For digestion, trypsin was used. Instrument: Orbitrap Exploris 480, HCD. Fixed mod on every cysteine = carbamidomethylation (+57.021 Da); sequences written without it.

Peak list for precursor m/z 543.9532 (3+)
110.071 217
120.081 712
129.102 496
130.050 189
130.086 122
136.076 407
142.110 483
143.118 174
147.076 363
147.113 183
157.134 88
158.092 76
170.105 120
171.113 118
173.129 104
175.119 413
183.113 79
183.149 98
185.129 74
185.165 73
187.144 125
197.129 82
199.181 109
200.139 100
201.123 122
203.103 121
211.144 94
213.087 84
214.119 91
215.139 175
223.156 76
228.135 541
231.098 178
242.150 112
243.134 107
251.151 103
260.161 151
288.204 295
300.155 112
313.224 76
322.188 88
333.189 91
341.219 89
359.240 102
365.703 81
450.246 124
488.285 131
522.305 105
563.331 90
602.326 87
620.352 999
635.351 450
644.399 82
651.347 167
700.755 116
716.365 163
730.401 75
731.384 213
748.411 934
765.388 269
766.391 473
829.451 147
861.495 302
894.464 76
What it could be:
1) HIVTAENVMFEALR - 0.99
PTMs: none
Molecular formula: C72H116N20O21S
Calculated mass: 1628.8345 Da
Error: +2.0 ppm
Cleavages seen: 10 of 13
Precursor neutral mass: 1628.838 Da
Order not shown by the fragments: H1-I2, V3-A5
What each peak is: 110.071 imm H; 120.081 imm F; 158.092 y1-NH3; 175.119 y1; 223.156 a2; 251.151 b2; 288.204 y2; 359.240 y3; 488.285 y4; 522.305 b5; 635.351 y5; 651.347 b6; 765.388 b7; 766.391 y6